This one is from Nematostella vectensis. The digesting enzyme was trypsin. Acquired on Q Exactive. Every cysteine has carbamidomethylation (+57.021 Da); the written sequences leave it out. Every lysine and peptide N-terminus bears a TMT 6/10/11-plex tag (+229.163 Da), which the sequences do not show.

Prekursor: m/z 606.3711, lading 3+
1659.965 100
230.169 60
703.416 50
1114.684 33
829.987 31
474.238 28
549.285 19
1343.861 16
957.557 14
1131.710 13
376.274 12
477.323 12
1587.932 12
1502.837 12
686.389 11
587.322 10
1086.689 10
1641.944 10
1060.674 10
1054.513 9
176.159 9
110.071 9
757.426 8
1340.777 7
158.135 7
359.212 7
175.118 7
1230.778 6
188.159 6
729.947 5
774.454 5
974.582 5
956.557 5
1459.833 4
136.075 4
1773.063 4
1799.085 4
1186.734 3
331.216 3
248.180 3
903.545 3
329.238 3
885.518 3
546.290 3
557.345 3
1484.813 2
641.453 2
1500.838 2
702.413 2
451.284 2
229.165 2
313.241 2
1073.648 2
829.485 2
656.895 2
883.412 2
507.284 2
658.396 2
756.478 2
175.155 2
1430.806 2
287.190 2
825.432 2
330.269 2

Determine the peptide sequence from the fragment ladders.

Given a precursor m/z of 606.3711 and a charge of 3+, the neutral mass equals 1816.091 Da.

y series from the C-terminal end, starting value H2O + H+ (19.018):
y1 376.274: +357.256 = K(+229.16)
y2 477.323: +101.049 = T
y4 703.416: +226.093 = maybe E + P; order not shown
y5 1060.674: +357.258 = K(+229.16)
y6 1131.710: +71.036 = A
y7 1230.778: +99.068 = V
y8 1343.861: +113.083 = L/I
From: last y ion; to: whole peptide (MH+); difference: 473.24 = maybe D + E, or M(+15.99) + P, after taking off the terminal +229.16; order not shown

Beginning at a proton (1.007), read the b ions from the N-terminus:
b1 359.212: +358.205 = E with the terminal +229.16
b2 474.238: +115.026 = D
b3 587.322: +113.084 = L/I
b4 686.389: +99.067 = V
b5 757.426: +71.037 = A
b6 1114.684: +357.258 = K(+229.16)
b8 1340.777: +226.093 = maybe E + P; order not shown
The whole peptide (MH+ - H2O) lies 458.31 above the last b ion, matching maybe K(+229.16) + T; order not shown

Sequence with mass gaps: EDLVAK<226.093>TK. I and L are not distinguished.

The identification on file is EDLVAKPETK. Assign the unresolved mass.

Gap 226.093 -> PE (226.095)
Total: 1816.091 Da calculated, 1816.091 Da from the precursor.

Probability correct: 99%
Matched peaks:
376.274,y1
477.323,y2
703.416,y4
1060.674,y5
1131.710,y6
1230.778,y7
1343.861,y8
729.947,y9²⁺
359.212,b1
474.238,b2
587.322,b3
686.389,b4
757.426,b5
1114.684,b6
1340.777,b8
331.216,a1
658.396,a4
1086.689,a6
641.453,int(LVAK)
230.169,intact tag